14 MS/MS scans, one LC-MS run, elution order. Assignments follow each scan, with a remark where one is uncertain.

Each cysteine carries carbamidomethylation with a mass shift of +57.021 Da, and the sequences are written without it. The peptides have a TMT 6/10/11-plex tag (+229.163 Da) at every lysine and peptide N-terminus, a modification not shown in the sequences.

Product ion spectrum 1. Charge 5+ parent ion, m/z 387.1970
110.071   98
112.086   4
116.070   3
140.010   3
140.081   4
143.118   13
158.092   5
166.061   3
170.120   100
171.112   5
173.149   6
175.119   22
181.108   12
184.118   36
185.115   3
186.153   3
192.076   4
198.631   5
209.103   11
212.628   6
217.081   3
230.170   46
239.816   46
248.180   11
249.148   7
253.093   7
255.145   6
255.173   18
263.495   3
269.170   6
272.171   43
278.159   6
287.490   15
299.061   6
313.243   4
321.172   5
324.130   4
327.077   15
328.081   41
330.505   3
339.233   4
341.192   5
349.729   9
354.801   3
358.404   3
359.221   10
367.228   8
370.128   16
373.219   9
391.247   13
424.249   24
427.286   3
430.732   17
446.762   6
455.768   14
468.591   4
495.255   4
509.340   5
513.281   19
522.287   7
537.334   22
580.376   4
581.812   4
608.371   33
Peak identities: y1 +R at 175.119 | y2 +P at 272.171 | b1 +H at 367.228 | b1²⁺ at 184.118 | b2 +G at 424.249 | b2²⁺ at 212.628 | b3 +L at 537.334 | b3²⁺ at 269.170 | b4 +A at 608.371 | b5²⁺ +H at 373.219 | b5³⁺ at 249.148 | b6²⁺ +D at 430.732 | b6³⁺ at 287.490 | b7²⁺ +E at 495.255 | b7³⁺ at 330.505 | y1-NH3 at 158.092 | y2-NH3 at 255.145 | y3-H3PO4 at 341.192 | y4-H3PO4²⁺ at 349.729 | a1 at 339.233 | a3 at 509.340 | a4 at 580.376 | internal-GL-CO at 143.118 | internal-GL at 171.112 | internal-AH-CO at 181.108 | internal-AH at 209.103 | internal-HD at 253.093 | internal-AHD at 324.130 | immonium H at 110.071 | immonium R-NH3 at 112.086 | intact tag at 230.170
Best match: HGLAHDEM(+15.99)KS(+79.97)PR
Estimated probability: 99%
PTMs: oxidation on M8 and phosphorylation on S10; Neutral mass: 1930.949 Da

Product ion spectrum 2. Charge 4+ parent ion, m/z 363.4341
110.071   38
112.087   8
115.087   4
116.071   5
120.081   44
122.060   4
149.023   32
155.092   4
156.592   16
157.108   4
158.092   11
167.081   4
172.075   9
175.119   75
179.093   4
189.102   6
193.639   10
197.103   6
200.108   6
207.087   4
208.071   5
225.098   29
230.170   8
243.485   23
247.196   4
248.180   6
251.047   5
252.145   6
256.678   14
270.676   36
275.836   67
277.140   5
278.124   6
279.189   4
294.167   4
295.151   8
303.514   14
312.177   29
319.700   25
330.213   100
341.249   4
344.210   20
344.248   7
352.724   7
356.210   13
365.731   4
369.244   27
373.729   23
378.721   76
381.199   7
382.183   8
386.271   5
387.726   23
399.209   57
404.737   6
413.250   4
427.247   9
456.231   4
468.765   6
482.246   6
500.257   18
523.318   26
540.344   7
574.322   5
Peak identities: y1 +R at 175.119 | y2 +H at 312.177 | y2²⁺ at 156.592 | y3 +S at 399.209 | y3²⁺ at 200.108 | y4 +T at 500.257 | b1 +R at 386.271 | b1²⁺ at 193.639 | b3 +PG at 540.344 | b3²⁺ at 270.676 | b4²⁺ +F at 344.210 | y1-H2O at 157.108 | y1-NH3 at 158.092 | y2-H2O at 294.167 | y2-NH3 at 295.151 | y3-H2O at 381.199 | y3-NH3 at 382.183 | y4-H2O at 482.246 | b3-NH3 at 523.318 | b5-H3PO4²⁺ at 378.721 | b6-H3PO4²⁺ at 427.247 | internal-SH-CO at 197.103 | internal-SH-H2O at 207.087 | internal-SH at 225.098 | immonium H at 110.071 | immonium R-NH3 at 112.087 | immonium F at 120.081 | intact tag at 230.170
Best match: RPGFS(+79.97)PTSHR
Estimated probability: 99%
PTMs: phosphorylation on S5; Neutral mass: 1449.707 Da

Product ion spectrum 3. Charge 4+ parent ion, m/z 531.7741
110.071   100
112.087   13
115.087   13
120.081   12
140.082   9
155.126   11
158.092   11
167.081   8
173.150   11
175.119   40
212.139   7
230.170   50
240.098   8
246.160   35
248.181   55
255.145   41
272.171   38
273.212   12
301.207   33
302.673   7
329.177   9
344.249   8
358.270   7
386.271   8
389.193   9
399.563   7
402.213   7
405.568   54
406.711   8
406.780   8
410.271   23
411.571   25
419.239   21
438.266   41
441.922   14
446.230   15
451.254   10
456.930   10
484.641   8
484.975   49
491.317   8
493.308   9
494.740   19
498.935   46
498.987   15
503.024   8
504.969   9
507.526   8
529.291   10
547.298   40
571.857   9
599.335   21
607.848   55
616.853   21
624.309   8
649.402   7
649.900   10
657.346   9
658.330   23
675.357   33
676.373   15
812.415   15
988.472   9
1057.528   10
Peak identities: y1 +R at 175.119 | y2 +P at 272.171 | y3 +F at 419.239 | y4 +Q at 547.298 | y5 +Q at 675.357 | y6 +H at 812.415 | y6²⁺ at 406.711 | b1 +R at 386.271 | y1-NH3 at 158.092 | y2-NH3 at 255.145 | y3-NH3 at 402.213 | y4-H2O at 529.291 | y5-NH3 at 658.330 | b3-H3PO4²⁺ at 406.780 | b7-H3PO4²⁺ at 607.848 | b8-H3PO4²⁺ at 676.373 | immonium H at 110.071 | immonium R-NH3 at 112.087 | immonium F at 120.081 | intact tag at 230.170
Best match: RKS(+79.97)GETDHQQFPR
Estimated probability: 80%
Alternative assignments: RKSGET(+79.97)DHQQFPR, 15%
Positional isomers that this scan does not fully resolve.
Neutral mass: 2123.067 Da

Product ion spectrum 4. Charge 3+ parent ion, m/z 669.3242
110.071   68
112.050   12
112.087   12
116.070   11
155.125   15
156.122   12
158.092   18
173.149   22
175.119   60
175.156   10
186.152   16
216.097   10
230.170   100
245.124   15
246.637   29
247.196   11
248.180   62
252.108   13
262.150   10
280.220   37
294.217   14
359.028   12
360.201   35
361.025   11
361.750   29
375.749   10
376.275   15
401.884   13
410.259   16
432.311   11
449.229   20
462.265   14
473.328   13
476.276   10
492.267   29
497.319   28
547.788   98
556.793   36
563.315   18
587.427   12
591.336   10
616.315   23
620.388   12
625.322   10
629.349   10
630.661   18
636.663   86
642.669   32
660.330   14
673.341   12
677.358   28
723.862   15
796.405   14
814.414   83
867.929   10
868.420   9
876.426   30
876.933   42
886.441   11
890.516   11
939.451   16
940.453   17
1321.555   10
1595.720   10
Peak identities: y1 +R at 175.119 | y2 +S at 262.150 | y4 +SL at 462.265 | y5 +T at 563.315 | y6 +N at 677.358 | y7 +H at 814.414 | b1 +K at 587.427 | b1²⁺ at 294.217 | b2²⁺ +Y at 375.749 | y1-NH3 at 158.092 | y2-NH3 at 245.124 | y6-NH3 at 660.330 | y7-H2O at 796.405 | y11-H3PO4 at 1321.555 | b3-H3PO4²⁺ at 410.259 | b5-H3PO4²⁺ at 547.788 | b6-H3PO4²⁺ at 616.315 | b7-H3PO4²⁺ at 673.341 | b8-H3PO4²⁺ at 723.862 | prec-H3PO4³⁺ at 636.663 | internal-NT at 216.097 | internal-HN at 252.108 | immonium H at 110.071 | immonium R-NH3 at 112.087 | intact tag at 230.170
Best match: KYS(+79.97)CDHNTSLSR
Estimated probability: 99%
PTMs: phosphorylation on S3; Neutral mass: 2004.951 Da

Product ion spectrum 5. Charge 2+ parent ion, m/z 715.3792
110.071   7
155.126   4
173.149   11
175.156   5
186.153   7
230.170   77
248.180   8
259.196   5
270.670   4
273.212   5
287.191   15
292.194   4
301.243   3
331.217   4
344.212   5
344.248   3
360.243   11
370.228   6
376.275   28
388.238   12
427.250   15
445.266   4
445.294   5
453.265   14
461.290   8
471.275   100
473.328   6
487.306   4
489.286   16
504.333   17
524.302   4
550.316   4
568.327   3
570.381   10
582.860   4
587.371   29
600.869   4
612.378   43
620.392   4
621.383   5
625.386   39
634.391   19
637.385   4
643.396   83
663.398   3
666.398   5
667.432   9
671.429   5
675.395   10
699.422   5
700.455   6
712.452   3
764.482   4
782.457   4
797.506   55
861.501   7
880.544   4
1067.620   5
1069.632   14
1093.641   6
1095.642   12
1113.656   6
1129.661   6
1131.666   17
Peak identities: y1 +K at 376.275 | y2 +Q at 504.333 | y5 +PLM(+15.99) at 861.501 | b1 +G at 287.191 | b2 +T at 388.238 | y2-NH3 at 487.306 | y3-CH4SO at 587.371 | y4-CH4SO at 700.455 | y5-CH4SO at 797.506 | b2-H2O at 370.228 | b3-H3PO4 at 471.275 | b4-H3PO4 at 568.327 | a1 at 259.196 | a2 at 360.243 | intact tag at 230.170
Best match: GTT(+79.97)PLM(+15.99)QK
Estimated probability: 99%
PTMs: phosphorylation on T3 and oxidation on M6; Neutral mass: 1428.744 Da

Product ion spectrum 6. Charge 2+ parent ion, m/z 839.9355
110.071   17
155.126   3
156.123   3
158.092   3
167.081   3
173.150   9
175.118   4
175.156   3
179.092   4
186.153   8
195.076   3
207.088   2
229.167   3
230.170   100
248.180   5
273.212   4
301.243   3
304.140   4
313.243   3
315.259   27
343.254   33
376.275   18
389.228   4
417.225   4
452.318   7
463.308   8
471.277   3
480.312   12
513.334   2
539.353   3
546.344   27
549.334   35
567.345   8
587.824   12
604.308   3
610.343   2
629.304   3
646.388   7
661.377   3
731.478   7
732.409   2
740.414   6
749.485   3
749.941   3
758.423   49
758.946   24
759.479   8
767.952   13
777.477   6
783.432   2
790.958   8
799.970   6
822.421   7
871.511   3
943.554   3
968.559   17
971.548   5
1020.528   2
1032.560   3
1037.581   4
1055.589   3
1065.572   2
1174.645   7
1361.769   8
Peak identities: y1 +K at 376.275 | y2 +S at 463.308 | y3 +M(+15.99) at 610.343 | y5 +PD at 822.421 | y7 +PI at 1032.560 | b1 +I at 343.254 | b2 +H at 480.312 | y3-CH4SO at 546.344 | y5-CH4SO at 758.423 | y6-CH4SO at 871.511 | y7-CH4SO at 968.559 | b3-H3PO4 at 549.334 | b3-H2O at 629.304 | b4-H3PO4 at 646.388 | b7-H3PO4 at 971.548 | a1 at 315.259 | a2 at 452.318 | immonium H at 110.071 | intact tag at 230.170
Best match: IHS(+79.97)PIPDM(+15.99)SK
Estimated probability: 99%
PTMs: phosphorylation on S3 and oxidation on M8; Neutral mass: 1677.856 Da

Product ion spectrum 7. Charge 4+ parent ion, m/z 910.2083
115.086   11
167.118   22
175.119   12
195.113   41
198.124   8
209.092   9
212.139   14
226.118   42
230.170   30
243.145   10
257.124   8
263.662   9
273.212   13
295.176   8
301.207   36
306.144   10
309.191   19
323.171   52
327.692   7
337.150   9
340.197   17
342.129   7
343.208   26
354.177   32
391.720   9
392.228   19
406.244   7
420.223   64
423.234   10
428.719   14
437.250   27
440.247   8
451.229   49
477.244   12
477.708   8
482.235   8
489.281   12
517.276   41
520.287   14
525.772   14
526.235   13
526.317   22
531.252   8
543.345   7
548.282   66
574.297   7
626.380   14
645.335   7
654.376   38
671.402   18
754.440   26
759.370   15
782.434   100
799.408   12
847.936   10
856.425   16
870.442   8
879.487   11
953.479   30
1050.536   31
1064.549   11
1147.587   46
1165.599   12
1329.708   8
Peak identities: y1 +R at 175.119 | y3 +PA at 343.208 | y8²⁺ at 477.708 | y9²⁺ +P at 526.235 | b1 +A at 301.207 | b3 +PQ at 526.317 | b4 +Q at 654.376 | b5 +Q at 782.434 | b6 +P at 879.487 | b10 at 1329.708 | y7-H3PO4 at 759.370 | y8-H3PO4 at 856.425 | y8-H3PO4²⁺ at 428.719 | y9-H3PO4 at 953.479 | y9-H3PO4²⁺ at 477.244 | y10-H3PO4 at 1050.536 | y10-H3PO4²⁺ at 525.772 | y11-H3PO4 at 1147.587 | y11-H3PO4²⁺ at 574.297 | y15-H3PO4²⁺ at 799.408 | y16-H3PO4²⁺ at 847.936 | a1 at 273.212 | a4 at 626.380 | a5 at 754.440 | internal-QPP at 323.171 | internal-PQQ at 354.177 | internal-QPPP at 420.223 | internal-QQPP at 451.229 | internal-PQQQ at 482.235 | internal-PPPPQ at 517.276 | internal-PPPQQ at 548.282 | internal-PPPQQP at 645.335 | intact tag at 230.170
Best match: APQQQPPPQQPPPPQPPPQQPPPPPSYS(+79.97)PAR
Estimated probability: 80%
Alternative assignments: APQQQPPPQQPPPPQPPPQQPPPPPS(+79.97)YSPAR, 15%
Positional isomers that this scan does not fully resolve.
Neutral mass: 3636.804 Da

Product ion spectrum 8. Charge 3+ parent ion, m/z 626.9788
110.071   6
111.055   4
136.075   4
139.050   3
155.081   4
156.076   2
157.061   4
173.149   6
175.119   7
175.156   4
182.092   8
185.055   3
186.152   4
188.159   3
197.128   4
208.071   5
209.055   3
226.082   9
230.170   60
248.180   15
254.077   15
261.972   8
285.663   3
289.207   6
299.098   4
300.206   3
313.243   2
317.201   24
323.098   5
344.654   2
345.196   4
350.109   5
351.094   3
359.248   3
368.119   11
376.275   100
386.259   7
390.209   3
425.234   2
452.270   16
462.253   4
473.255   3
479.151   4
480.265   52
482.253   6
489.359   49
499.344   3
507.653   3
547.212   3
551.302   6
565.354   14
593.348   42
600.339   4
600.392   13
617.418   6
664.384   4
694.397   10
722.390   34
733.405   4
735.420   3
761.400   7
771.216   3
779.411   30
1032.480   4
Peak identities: y1 +K at 376.275 | y2 +L at 489.359 | y3 +Q at 617.418 | b1 +S at 317.201 | b2 +Y at 480.265 | b3 +L at 593.348 | b4 +E at 722.390 | b5 +G at 779.411 | y1-NH3 at 359.248 | y3-NH3 at 600.392 | b2-H2O at 462.253 | b5-H2O at 761.400 | a1 at 289.207 | a2 at 452.270 | a3 at 565.354 | a4 at 694.397 | immonium Y at 136.075 | intact tag at 230.170
Best match: SYLEGSS(+79.97)DNQLK
Estimated probability: 70%
Alternative assignments: SYLEGS(+79.97)SDNQLK, 25%
Positional isomers that this scan does not fully resolve.
Neutral mass: 1877.915 Da

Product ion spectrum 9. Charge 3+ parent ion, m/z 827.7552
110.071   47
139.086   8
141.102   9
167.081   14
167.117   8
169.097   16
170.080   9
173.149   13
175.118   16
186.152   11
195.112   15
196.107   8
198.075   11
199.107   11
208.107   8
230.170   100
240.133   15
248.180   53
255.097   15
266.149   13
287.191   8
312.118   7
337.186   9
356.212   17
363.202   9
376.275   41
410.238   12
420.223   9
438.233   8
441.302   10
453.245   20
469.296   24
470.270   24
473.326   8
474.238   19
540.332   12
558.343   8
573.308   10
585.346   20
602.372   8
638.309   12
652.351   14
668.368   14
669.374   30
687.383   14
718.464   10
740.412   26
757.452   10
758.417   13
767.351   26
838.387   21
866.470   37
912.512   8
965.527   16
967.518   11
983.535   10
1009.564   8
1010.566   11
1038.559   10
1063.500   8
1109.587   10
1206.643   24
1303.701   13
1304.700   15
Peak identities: y1 +R at 175.118 | y4 +PPT at 470.270 | y6 +PT at 668.368 | y8 +PT at 866.470 | y9 +T at 967.518 | y10 +A at 1038.559 | y11 +A at 1109.587 | y12 +P at 1206.643 | y13 +P at 1303.701 | y13²⁺ at 652.351 | b1 +G at 287.191 | b4 +S(+79.97)LA at 638.309 | b5 +E at 767.351 | b6 +A at 838.387 | y4-NH3 at 453.245 | b2-H3PO4 at 356.212 | b3-H3PO4 at 469.296 | b4-H3PO4 at 540.332 | b5-H3PO4 at 669.374 | b6-H3PO4 at 740.412 | b9-H3PO4 at 983.535 | b9-H2O at 1063.500 | internal-PAA at 240.133 | internal-PPA at 266.149 | internal-PPAA at 337.186 | internal-PPPA at 363.202 | internal-PPAAT at 438.233 | intact tag at 230.170 | y13 isotope at 1304.700
Best match: GS(+79.97)LAEAVGSPPPAATPTPTPPTR
Estimated probability: 99%
PTMs: phosphorylation on S2; Neutral mass: 2480.244 Da

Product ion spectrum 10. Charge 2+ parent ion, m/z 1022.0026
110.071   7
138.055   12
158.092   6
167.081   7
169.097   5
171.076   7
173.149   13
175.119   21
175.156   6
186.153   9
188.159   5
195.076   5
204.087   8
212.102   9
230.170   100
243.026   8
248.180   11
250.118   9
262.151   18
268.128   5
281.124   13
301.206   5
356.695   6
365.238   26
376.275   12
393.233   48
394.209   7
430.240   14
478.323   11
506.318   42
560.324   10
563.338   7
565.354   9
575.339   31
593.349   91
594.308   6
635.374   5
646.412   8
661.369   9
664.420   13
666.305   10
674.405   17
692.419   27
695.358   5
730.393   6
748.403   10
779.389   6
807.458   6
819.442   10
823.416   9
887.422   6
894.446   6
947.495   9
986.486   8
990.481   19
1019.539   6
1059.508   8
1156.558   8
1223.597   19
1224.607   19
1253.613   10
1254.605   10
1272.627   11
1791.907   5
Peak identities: y1 +R at 175.119 | y2 +S at 262.151 | y6 at 666.305 | y7 +I at 779.389 | y9 +PN at 990.481 | b1 +Y at 393.233 | b2 +L at 506.318 | b3 +S at 593.349 | b4 +V at 692.419 | y1-NH3 at 158.092 | y10-H3PO4 at 1059.508 | y11-H3PO4 at 1156.558 | y12-H3PO4 at 1253.613 | b3-H2O at 575.339 | b4-H2O at 674.405 | a1 at 365.238 | a2 at 478.323 | a3 at 565.354 | a4 at 664.420 | internal-PN at 212.102 | intact tag at 230.170
Best match: YLSVPPS(+79.97)PNISTSESR
Estimated probability: 99%
PTMs: phosphorylation on S7; Neutral mass: 2041.991 Da

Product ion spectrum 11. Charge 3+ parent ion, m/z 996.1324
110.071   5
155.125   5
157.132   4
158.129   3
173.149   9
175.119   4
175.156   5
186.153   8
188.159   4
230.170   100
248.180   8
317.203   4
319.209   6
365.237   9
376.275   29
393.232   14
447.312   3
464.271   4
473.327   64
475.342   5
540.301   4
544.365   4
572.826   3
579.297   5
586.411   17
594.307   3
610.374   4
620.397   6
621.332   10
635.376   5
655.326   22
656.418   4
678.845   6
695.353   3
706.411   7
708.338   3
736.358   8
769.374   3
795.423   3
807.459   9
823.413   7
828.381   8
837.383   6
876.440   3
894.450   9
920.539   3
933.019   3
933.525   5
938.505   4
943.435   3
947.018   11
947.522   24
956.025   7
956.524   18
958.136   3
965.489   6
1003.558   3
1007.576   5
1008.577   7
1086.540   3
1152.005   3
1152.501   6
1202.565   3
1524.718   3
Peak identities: y1 +K at 376.275 | y2 +P at 473.327 | y3 +L at 586.411 | y7 at 1003.558 | b1 +Y at 393.232 | b2 +F at 540.301 | b3 +D at 655.326 | b4 +N at 769.374 | b6²⁺ +KD at 621.332 | b7²⁺ +D at 678.845 | b8²⁺ +D at 736.358 | b10-H3PO4²⁺ at 828.381 | b16-H3PO4²⁺ at 1152.005 | a1 at 365.237 | intact tag at 230.170 | b16-H3PO4²⁺ isotope at 1152.501
Best match: YFDNKDDDS(+79.97)DTETSNDLPK
Estimated probability: 65%
Alternative assignments: YFDNKDDDSDT(+79.97)ETSNDLPK, 30%
Positional isomers that this scan does not fully resolve.
Neutral mass: 2985.375 Da

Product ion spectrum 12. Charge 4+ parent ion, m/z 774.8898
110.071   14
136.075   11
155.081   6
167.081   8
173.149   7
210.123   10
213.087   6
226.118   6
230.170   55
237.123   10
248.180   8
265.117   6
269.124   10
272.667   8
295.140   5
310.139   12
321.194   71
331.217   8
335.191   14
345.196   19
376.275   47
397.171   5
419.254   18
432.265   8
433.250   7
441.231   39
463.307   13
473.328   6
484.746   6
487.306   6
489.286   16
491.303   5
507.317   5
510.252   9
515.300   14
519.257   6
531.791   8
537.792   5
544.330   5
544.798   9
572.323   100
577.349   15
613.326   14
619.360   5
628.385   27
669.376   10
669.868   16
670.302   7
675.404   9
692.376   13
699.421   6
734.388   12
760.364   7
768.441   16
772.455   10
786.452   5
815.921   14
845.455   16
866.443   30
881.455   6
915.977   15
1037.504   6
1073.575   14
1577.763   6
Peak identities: y1 +K at 376.275 | y2 +D at 491.303 | y3 +Q at 619.360 | y5 +PE at 845.455 | y7²⁺ +SR at 544.798 | y8²⁺ +H at 613.326 | y9²⁺ +L at 669.868 | y10²⁺ +E at 734.388 | y11²⁺ +Y at 815.921 | y12²⁺ +T at 866.443 | y13²⁺ +V at 915.977 | b1 +T at 331.217 | b2 +T at 432.265 | b3 +G at 489.286 | b4 +T(+79.97) at 670.302 | b4-H3PO4 at 572.323 | b5-H3PO4 at 669.376 | b7-H3PO4 at 881.455 | internal-PPD at 310.139 | internal-PPDS at 397.171 | immonium H at 110.071 | immonium Y at 136.075 | intact tag at 230.170
Best match: TTGT(+79.97)PPDSSLVTYELHSRPEQDK
Estimated probability: 99%
PTMs: phosphorylation on T4; Neutral mass: 3095.530 Da

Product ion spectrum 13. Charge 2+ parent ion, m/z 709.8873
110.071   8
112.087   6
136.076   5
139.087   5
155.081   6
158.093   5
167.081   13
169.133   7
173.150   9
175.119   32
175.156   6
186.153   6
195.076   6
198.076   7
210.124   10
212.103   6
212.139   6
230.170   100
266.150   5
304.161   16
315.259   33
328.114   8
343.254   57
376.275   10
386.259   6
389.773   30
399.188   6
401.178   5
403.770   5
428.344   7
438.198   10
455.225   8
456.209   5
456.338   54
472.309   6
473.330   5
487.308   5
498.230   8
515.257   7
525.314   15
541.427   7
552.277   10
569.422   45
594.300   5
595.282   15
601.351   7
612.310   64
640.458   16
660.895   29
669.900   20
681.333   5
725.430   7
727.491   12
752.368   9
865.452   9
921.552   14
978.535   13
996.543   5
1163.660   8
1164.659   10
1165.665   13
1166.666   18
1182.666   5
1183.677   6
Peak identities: y1 +R at 175.119 | y2 +E at 304.161 | y4 +PN at 515.257 | y5 +P at 612.310 | b1 +L at 343.254 | b2 +L at 456.338 | b3 +L at 569.422 | b4 +A at 640.458 | y1-NH3 at 158.093 | y3-NH3 at 401.178 | y4-NH3 at 498.230 | y5-H2O at 594.300 | y5-NH3 at 595.282 | y6-H3PO4 at 681.333 | y7-H3PO4 at 752.368 | y8-H3PO4 at 865.452 | y9-H3PO4 at 978.535 | a1 at 315.259 | a2 at 428.344 | a3 at 541.427 | prec-H3PO4²⁺ at 660.895 | internal-PN at 212.103 | internal-PPNE at 438.198 | immonium R-NH3 at 112.087 | intact tag at 230.170
Best match: LLLAS(+79.97)PPNER
Estimated probability: 99%
PTMs: phosphorylation on S5; Neutral mass: 1417.760 Da

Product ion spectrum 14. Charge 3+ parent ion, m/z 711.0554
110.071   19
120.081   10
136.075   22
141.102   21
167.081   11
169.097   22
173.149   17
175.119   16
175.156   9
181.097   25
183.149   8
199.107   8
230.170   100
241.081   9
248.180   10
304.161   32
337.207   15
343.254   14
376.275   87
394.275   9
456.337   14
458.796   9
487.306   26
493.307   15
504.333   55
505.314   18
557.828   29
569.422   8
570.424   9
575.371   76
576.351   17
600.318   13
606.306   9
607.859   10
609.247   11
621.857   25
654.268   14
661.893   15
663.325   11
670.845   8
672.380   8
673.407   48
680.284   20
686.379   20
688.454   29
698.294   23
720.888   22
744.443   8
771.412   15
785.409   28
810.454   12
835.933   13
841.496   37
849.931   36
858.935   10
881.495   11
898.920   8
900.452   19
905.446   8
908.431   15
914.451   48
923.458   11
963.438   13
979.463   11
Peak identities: y1 +K at 376.275 | y2 +E at 505.314 | y3 +A at 576.351 | y4 +P at 673.407 | y4²⁺ at 337.207 | y5 +A at 744.443 | y6 +P at 841.496 | b4 at 698.294 | b6 +PL at 908.431 | b7 +A at 979.463 | y2-H2O at 487.306 | b3-H2O at 609.247 | b4-H3PO4 at 600.318 | b4-H2O at 680.284 | b6-H3PO4 at 810.454 | b7-H3PO4 at 881.495 | intact tag at 230.170
Best match: S(+79.97)ETAPLAPTIPAPAEK
Estimated probability: 80%
Alternative assignments: SET(+79.97)APLAPTIPAPAEK, 20%
Positional isomers that this scan does not fully resolve.
Neutral mass: 2130.144 Da

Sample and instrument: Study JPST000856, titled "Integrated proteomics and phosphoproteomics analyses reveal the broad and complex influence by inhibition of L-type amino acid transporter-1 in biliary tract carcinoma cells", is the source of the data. Source species: Homo sapiens. Sample details: strain: HuCCT1; material: biliary tract cancer cells; extract: IMAC phosphopeptide enrichment. Protease: trypsin. Which instrument? Q Exactive.